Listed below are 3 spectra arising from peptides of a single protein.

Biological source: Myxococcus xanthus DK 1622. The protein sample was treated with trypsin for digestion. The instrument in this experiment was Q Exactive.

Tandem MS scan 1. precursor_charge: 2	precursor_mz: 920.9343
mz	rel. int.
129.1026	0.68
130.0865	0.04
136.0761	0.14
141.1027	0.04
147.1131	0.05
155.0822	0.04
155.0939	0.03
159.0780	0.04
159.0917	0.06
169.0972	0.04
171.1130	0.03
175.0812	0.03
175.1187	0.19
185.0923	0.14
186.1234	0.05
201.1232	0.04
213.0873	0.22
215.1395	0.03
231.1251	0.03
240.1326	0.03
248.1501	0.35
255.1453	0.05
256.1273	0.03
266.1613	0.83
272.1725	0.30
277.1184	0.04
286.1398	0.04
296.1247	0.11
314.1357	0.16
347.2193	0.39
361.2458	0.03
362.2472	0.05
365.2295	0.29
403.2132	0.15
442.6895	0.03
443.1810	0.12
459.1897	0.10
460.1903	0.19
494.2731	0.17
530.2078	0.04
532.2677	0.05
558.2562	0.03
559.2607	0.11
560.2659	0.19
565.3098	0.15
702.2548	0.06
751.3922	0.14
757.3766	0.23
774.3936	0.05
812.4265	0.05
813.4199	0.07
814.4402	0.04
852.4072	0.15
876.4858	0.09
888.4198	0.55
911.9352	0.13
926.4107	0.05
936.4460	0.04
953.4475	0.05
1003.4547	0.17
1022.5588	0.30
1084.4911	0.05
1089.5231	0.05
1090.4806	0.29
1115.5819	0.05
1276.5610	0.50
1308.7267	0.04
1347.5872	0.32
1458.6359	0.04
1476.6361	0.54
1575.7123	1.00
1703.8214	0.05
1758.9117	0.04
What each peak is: 1575.71: y13, 266.16: b2, 888.42: y7, 1476.64: y12, 1276.56: y10, 347.22: b3-H2O, 248.15: b2-H2O, 1347.59: y11, 272.17: y2, 365.23: b3, 1090.48: y9, 757.38: y6, 175.12: y1, 494.27: b4, 1003.45: y8, 852.41: y14^2+, 565.31: b5, 403.21: y3, 751.39: b6, 911.94: precursor-H2O^2+, 159.09: Imm-W, 255.15: y2-NH3, 1084.49: b9, 953.45: b8, 1703.82: y14, 169.10: internal-PA, 1458.64: y12-H2O, 141.10: internal-PA-CO
Best hit: HKVEAWSDMPAWMPR
Chance of being right: 0.99
Lower-ranked matches: none close

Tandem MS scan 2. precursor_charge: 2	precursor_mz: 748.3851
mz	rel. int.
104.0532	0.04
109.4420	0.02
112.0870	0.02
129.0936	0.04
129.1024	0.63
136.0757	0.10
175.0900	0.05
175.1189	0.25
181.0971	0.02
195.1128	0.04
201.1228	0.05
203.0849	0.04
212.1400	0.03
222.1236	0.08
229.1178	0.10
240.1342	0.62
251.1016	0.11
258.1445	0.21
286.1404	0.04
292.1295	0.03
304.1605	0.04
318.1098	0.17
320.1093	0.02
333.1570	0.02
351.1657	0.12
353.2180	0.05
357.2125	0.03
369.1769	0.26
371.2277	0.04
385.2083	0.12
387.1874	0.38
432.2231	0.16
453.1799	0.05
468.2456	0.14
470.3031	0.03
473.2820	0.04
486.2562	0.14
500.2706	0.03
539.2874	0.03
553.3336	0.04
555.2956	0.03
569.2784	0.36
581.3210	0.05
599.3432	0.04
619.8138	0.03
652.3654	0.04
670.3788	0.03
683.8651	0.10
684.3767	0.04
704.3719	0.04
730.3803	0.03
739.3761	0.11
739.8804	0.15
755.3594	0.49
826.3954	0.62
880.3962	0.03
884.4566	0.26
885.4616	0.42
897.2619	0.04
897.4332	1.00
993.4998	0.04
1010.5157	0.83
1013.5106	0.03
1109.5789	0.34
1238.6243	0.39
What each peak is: 897.43: y7, 1010.52: y8, 826.40: y6, 240.13: b2-H2O, 755.36: y5, 1238.62: y10, 387.19: b3, 569.28: y4, 1109.58: y9, 369.18: b3-H2O, 175.12: y1, 258.14: b2, 432.22: y3, 739.88: precursor-H2O^2+ isotope, 468.25: b4-H2O, 486.26: b4, 739.38: precursor-H2O^2+, 683.87: y11^2+, 229.12: internal-EV, 201.12: internal-EV-CO, 304.16: y2, 652.37: b6-H2O, 599.34: b5, 670.38: b6, 555.30: y9^2+, 619.81: y10^2+, 357.21: internal-KEV, 112.09: Imm-R-NH3
Best hit: EKEVLAAWHQER
Chance of being right: 0.99
Lower-ranked matches: none close

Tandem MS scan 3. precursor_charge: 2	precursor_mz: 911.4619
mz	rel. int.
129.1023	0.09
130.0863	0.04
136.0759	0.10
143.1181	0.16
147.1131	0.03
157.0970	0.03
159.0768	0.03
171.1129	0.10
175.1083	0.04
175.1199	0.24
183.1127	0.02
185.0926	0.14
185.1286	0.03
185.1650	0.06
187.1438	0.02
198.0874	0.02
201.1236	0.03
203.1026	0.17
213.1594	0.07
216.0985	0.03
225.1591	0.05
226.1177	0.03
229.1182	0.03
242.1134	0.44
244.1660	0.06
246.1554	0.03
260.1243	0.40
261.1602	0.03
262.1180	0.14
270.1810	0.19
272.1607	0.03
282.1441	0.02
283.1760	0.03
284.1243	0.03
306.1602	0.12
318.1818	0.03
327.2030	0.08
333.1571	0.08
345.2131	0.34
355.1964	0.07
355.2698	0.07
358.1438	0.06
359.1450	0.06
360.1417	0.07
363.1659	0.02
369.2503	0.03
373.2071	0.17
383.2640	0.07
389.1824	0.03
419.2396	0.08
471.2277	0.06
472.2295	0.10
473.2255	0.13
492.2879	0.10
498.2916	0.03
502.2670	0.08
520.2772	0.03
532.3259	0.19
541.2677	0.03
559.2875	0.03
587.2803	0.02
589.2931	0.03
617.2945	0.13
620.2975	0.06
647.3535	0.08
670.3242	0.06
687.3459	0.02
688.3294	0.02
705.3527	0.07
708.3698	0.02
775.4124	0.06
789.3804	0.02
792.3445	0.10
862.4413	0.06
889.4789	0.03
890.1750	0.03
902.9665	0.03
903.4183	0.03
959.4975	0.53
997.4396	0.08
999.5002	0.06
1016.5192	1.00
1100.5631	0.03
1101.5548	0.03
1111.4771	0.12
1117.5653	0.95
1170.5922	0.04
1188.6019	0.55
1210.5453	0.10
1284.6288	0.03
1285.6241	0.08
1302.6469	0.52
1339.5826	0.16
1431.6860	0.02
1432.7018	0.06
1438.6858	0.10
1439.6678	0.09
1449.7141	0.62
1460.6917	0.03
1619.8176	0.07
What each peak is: 1016.52: y9, 1117.57: y10, 1449.71: y13, 1188.60: y11, 959.50: y8, 1302.65: y12, 242.11: b3-H2O, 260.12: b3, 345.21: a4, 175.12: y1, 532.33: y4, 373.21: b4, 203.10: b2, 262.12: internal-FN, 185.09: b2-H2O, 617.29: b6-NH3, 306.16: y2, 419.24: y3, 1285.62: y12-NH3, 647.35: y5, 502.27: b5-H2O, 333.16: internal-FNA, 1619.82: y15, 355.20: b4-H2O, 705.35: b7, 999.50: y9-NH3, 775.41: y6, 862.44: y7, 175.11: a2, 1170.59: y11-H2O, 520.28: b5, 272.16: internal-TGI, 1284.63: y12-H2O, 318.18: internal-GIF, 201.12: internal-DL-CO, 559.29: y10^2+, 216.10: internal-SQ, 159.08: internal-TG, 229.12: internal-DL, 261.16: internal-IF, 687.35: b7-H2O, 198.09: internal-SQ-H2O, 789.38: b8-NH3, 688.33: b7-NH3
Best hit: TTGIFNATGPSQDLLMR
Chance of being right: 0.99
Lower-ranked matches: none close
Probably mixed in: IGVIVEVNC(+57.02)ETDFVAR [z=2] - 171.11: b2, 246.16: y2, 270.18: b3, 383.26: b4, 708.37: y6, 997.44: y8, 1111.48: y9, 1210.55: y10

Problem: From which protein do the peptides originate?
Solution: NAD dependent epimerase/dehydratase family (MXAN_0533, Q1DEX1).

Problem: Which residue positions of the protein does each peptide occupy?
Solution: TTGIFNATGPSQDLLMR (261-277), HKVEAWSDMPAWMPR (304-318), EKEVLAAWHQER (374-385).

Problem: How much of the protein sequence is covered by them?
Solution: That is 44 of 391 residues, so 11%.